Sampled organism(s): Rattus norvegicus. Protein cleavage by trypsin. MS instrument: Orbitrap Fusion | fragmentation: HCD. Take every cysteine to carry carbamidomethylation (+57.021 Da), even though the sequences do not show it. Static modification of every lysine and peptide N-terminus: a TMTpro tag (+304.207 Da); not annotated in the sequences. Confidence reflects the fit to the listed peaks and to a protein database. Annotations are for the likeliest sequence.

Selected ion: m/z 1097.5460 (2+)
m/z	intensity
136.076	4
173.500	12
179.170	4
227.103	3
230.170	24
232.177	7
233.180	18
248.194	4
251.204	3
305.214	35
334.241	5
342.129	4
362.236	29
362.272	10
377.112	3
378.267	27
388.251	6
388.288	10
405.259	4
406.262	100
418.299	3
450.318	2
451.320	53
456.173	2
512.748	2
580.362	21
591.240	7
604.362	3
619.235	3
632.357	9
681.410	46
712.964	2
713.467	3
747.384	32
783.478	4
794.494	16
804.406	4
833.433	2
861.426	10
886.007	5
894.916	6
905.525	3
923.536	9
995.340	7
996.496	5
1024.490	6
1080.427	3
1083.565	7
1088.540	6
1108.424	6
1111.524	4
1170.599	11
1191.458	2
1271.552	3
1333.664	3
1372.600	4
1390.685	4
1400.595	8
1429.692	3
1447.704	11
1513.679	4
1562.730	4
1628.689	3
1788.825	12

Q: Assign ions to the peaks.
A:
mz,ion
451.32,y1 +K
580.36,y2 +E
681.41,y3 +T
794.49,y4 +I
923.54,y5 +E
1083.57,y6 +C
1170.60,y7 +S
1333.66,y8 +Y
1390.69,y9 +G
1447.70,y10 +G
1562.73,y11 +D
1788.83,y13 +PE
894.92,y13^2
406.26,b1 +T
632.36,b3 +PE
747.38,b4 +D
804.41,b5 +G
861.43,b6 +G
1024.49,b7 +Y
1111.52,b8 +S
1271.55,b9 +C
1400.60,b10 +E
1513.68,b11 +I
905.53,y5-H2O
1429.69,y10-H2O
378.27,a1
604.36,a3
833.43,a6
996.50,a7
1372.60,a10
1088.54,p-H2O^2
227.10,internal PE
342.13,internal PED
377.11,internal SCE
456.17,internal PEDGG
619.24,internal PEDGGY
136.08,immonium Y
305.21,whole tag

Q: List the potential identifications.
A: TPEDGGYSCEITEK, probability 99%

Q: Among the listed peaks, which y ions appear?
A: y1, y2, y3, y4, y5, y6, y7, y8, y9, y10, y11 and y13.